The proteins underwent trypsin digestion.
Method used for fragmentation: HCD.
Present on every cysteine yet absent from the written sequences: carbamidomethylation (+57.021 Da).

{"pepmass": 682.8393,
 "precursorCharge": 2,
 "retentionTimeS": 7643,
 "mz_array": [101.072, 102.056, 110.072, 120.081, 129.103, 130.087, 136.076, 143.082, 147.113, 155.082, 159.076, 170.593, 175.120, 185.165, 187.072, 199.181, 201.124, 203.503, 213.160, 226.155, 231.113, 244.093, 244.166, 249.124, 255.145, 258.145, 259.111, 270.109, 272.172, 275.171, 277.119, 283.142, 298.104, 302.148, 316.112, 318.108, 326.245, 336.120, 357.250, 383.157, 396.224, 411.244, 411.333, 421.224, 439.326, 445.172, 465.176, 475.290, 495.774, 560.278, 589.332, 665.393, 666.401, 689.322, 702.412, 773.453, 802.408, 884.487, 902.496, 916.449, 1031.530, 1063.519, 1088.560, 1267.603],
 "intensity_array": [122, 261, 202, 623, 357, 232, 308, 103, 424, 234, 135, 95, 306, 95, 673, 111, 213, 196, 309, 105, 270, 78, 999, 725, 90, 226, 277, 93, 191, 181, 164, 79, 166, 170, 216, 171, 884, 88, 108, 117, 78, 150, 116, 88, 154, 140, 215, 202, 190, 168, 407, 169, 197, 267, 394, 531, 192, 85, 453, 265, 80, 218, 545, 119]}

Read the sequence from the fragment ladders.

From precursor m/z 682.8393 and charge 2+, the neutral mass comes to 1363.664 Da.

Here is the y series, read from the C-terminus and starting from water plus a proton (19.018):
y1 147.113: +128.095 = K
y2 275.171: +128.058 = Q
y4 475.290: +200.119 = perhaps L/I + S, or T + V (order unknown)
y5 589.332: +114.042 = N
y6 702.412: +113.080 = L/I
y7 773.453: +71.041 = A
y8 902.496: +129.043 = E
y9 1031.530: +129.034 = E
y10 1088.560: +57.030 = G
From the final y ion to the full peptide (MH+): 276.11 = perhaps E + F (order unknown)

What the steps support is (276.11 Da)GEEALN(200.119 Da)QK; they leave the rest open. Any L could be I.

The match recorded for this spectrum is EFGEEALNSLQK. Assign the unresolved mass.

The gap of 276.11 is EF, calculated 276.111.
The gap of 200.119 is SL, calculated 200.116.
Calculated mass 1363.662 Da; observed 1363.664 Da.

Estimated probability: 99%
Peaks accounted for:
y1 +K 147.113
y2 +Q 275.171
y4 +SL 475.290
y5 +N 589.332
y6 +L 702.412
y7 +A 773.453
y8 +E 902.496
y9 +E 1031.530
y10 +G 1088.560
b2 +EF 277.119
y1-H2O 129.103
y1-NH3 130.087
y2-NH3 258.145
y8-H2O 884.487
b2-H2O 259.111
b4-H2O 445.172
a1 102.056
a2 249.124
GEE-H2O internal 298.104
GEE internal 316.112
imm(Q) 101.072
imm(F) 120.081